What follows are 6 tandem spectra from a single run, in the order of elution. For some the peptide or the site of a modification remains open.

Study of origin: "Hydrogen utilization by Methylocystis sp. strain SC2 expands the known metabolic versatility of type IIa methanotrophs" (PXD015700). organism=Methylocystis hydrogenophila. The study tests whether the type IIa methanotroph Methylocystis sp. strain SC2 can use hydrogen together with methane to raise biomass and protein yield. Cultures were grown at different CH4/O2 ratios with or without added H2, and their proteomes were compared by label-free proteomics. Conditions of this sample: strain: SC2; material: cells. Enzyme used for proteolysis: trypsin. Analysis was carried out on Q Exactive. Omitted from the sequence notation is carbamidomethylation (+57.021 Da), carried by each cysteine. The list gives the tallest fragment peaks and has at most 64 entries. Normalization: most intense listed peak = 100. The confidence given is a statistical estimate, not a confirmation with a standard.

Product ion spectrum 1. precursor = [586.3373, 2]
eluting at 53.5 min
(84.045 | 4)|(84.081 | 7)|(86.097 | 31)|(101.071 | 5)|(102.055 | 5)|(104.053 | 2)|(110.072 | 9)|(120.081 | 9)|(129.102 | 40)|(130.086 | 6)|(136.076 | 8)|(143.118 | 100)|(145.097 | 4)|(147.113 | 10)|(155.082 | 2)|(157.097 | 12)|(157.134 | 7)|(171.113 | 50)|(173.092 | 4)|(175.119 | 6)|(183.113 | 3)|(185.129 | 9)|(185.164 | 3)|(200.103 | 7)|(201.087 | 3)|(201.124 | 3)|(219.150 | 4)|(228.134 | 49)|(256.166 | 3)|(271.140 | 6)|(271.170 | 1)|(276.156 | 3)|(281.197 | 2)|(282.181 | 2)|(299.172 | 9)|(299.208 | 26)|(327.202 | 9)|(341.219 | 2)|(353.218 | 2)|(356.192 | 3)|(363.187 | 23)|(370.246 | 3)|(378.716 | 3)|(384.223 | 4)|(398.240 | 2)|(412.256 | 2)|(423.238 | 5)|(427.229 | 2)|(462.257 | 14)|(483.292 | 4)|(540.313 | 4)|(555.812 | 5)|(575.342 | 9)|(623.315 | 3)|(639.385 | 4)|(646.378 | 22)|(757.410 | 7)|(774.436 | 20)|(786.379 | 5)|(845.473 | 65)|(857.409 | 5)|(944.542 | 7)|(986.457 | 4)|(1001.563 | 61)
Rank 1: unassigned

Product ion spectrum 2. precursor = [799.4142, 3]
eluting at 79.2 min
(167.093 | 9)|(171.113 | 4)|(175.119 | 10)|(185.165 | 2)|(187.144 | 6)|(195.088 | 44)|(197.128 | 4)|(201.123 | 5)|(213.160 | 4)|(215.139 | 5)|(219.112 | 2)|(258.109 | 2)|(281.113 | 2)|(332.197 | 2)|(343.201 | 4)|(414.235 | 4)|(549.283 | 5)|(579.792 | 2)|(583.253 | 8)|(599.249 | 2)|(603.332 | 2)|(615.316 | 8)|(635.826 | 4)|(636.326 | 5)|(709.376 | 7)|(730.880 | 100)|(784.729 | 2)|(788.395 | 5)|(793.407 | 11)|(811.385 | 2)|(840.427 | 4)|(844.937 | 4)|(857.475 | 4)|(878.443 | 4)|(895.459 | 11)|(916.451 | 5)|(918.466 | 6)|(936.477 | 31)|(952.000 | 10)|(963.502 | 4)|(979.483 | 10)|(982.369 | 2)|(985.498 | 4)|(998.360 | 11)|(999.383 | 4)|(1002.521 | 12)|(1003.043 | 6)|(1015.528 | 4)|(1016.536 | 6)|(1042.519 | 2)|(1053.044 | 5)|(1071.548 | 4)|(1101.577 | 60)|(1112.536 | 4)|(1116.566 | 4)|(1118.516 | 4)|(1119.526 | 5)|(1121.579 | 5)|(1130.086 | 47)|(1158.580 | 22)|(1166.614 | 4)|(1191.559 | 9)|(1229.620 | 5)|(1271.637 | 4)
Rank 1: none found

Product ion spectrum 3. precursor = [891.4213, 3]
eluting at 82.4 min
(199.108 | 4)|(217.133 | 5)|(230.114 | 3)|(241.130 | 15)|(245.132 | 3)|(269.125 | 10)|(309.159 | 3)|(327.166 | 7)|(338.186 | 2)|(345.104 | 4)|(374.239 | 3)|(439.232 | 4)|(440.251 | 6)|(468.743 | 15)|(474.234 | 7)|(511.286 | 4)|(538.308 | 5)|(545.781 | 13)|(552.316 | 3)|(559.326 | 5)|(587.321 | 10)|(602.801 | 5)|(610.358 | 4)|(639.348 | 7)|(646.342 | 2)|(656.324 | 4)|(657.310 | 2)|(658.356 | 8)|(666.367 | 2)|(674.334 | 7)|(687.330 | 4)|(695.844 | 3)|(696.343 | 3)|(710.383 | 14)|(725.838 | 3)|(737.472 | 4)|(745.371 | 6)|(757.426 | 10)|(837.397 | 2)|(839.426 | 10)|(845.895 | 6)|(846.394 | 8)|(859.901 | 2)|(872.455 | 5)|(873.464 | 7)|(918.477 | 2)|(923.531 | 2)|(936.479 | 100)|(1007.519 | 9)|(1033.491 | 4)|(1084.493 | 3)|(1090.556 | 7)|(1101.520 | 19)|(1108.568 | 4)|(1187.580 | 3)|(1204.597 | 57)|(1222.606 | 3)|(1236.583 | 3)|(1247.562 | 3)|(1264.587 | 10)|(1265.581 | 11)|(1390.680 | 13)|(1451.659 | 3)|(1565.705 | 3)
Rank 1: none found

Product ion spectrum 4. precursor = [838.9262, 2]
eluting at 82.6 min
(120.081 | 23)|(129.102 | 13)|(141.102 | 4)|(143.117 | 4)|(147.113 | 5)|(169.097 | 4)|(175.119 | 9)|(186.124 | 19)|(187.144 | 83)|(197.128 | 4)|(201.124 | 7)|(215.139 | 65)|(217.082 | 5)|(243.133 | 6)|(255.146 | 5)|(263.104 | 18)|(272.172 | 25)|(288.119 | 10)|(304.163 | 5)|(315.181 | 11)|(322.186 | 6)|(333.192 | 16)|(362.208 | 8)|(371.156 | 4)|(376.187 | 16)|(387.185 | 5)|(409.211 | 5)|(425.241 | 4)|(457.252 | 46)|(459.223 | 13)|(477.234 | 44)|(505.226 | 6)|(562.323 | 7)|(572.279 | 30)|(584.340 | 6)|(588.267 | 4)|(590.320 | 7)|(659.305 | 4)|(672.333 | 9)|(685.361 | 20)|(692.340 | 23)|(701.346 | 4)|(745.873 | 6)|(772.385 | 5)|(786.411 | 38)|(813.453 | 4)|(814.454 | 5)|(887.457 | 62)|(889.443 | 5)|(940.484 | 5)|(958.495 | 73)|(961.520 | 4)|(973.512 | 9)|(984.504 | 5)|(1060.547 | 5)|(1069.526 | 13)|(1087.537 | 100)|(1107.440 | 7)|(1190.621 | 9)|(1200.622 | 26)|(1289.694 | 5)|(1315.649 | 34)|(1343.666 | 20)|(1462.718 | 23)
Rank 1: GKFPADSPALPWFDK isolated at M+1
Probability correct: 80%
Peak labels: 120.08 -> Imm-F, 129.10 -> y1-H2O+, 147.11 -> y1+, 169.10 -> b2-NH3+, 186.12 -> b2+, 315.18 -> b3-H2O+, 333.19 -> b3+, 409.21 -> y3+, 672.33 -> y12++, 692.34 -> y5+, 745.87 -> y13++, 973.51 -> y8+, 984.50 -> b10+, 1060.55 -> y9+, 1343.67 -> y12+

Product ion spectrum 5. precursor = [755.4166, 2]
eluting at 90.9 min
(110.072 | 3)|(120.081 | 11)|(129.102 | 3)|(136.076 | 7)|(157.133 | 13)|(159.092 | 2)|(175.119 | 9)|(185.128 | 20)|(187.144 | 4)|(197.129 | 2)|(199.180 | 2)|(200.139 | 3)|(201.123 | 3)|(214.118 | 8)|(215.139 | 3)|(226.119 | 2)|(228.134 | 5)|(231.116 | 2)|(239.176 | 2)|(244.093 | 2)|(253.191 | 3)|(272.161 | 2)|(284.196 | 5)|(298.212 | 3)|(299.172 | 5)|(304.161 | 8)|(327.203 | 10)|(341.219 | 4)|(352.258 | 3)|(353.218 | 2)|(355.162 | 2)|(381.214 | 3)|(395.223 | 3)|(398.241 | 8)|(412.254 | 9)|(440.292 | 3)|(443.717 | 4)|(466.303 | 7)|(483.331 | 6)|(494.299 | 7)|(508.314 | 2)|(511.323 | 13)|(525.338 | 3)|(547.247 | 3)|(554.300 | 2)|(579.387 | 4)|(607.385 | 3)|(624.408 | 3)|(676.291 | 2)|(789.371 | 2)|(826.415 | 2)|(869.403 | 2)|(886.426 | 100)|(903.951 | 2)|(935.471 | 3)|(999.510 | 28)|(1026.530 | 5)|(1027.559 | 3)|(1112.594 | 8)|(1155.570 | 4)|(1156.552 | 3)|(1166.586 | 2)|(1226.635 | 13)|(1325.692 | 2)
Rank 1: ALVNLLPLEQN(deam)ER
Probability correct: 65%
Other candidates: ALVNLLPLEQ(deam)NER (prob. 35%)
Positional isomers that this scan does not fully resolve.
Source protein: DNA gyrase subunit A (gyrA, A0ABX6ED46)
Peak labels (best match): 157.13 -> a2+, 175.12 -> y1+, 185.13 -> b2+, 200.14 -> internal NL-CO, 214.12 -> internal VN, 228.13 -> internal NL, 244.09 -> internal QN(deam), 284.20 -> b3+, 304.16 -> y2+, 327.20 -> internal LVN, 341.22 -> internal NLL, 381.21 -> b4-NH3+, 398.24 -> b4+, 443.72 -> y7++, 483.33 -> a5+, 494.30 -> b5-NH3+, 511.32 -> b5+, 547.25 -> y4+, 607.39 -> b6-NH3+, 624.41 -> b6+, 676.29 -> y5+, 789.37 -> y6+, 869.40 -> y7-NH3+, 886.43 -> y7+, 999.51 -> y8+, 1112.59 -> y9+, 1226.64 -> y10+

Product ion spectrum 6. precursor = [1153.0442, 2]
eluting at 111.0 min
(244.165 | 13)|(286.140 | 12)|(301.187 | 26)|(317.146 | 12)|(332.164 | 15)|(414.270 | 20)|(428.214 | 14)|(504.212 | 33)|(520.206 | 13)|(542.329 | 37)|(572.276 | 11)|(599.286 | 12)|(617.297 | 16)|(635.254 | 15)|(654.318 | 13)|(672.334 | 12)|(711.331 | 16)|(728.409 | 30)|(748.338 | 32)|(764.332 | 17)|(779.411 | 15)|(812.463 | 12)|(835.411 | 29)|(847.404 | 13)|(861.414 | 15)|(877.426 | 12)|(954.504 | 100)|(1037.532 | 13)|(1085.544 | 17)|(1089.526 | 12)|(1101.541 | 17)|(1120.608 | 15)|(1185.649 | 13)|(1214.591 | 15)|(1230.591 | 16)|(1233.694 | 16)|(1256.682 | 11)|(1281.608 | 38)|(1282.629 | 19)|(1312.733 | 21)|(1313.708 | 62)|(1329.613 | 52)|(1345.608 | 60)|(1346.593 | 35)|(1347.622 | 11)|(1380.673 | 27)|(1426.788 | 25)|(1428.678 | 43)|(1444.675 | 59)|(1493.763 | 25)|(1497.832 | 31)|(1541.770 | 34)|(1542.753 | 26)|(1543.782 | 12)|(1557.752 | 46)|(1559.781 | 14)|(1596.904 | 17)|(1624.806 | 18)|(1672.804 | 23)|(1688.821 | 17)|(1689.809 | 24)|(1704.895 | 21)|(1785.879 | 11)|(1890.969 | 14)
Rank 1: no confident match